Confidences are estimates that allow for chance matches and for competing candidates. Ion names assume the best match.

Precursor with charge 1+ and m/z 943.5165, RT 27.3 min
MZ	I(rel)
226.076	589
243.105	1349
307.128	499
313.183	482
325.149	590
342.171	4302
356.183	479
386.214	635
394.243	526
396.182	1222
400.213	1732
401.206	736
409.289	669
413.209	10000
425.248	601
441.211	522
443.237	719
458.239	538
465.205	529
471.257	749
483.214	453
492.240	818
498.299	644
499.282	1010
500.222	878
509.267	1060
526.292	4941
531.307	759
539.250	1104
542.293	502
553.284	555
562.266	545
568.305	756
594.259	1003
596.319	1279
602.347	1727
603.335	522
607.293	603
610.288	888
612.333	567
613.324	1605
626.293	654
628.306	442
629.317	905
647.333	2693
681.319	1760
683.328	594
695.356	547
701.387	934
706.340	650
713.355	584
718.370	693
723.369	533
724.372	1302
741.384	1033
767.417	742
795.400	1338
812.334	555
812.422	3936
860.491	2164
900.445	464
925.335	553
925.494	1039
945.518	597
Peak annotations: y5 = 531.307, y6 +A = 602.347, b2 +NQ = 243.105, b3 +V = 342.171, b4 +A = 413.209, b5 +I = 526.292, b6 +S = 613.324, b7 +Q = 741.384, b8 +A = 812.422, y3-H2O = 313.183, y4-H2O = 400.213, y4-NH3 = 401.206, b4-NH3 = 396.182, b5-NH3 = 509.267, b7-H2O = 723.369, b8-NH3 = 795.400, a5 = 498.299, p-H2O = 925.494
Match: NQVAISQAL 99%
Modified residues: none | Chemical formula: C40H70N12O14 | Theoretical neutral mass: 942.5134 Da | Mass error: -4.5 ppm | Cleavages seen: 7 of 8 | Protein: Astrotactin-1 (ASTN1, O14525) | Species: Homo sapiens | Precursor neutral mass: 942.509 Da

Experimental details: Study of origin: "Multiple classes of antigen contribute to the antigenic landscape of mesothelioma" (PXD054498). Sampled organism(s): Homo sapiens. Experimental condition: material: pleural effusion cells; clinical group: epithelioid malignant pleural mesothelioma; extract: HLA class I peptides (W6/32 immunoprecipitation). Which protease was used? None; the peptides were measured undigested. Measurements were performed with Bruker Daltonics timsTOF series as the instrument.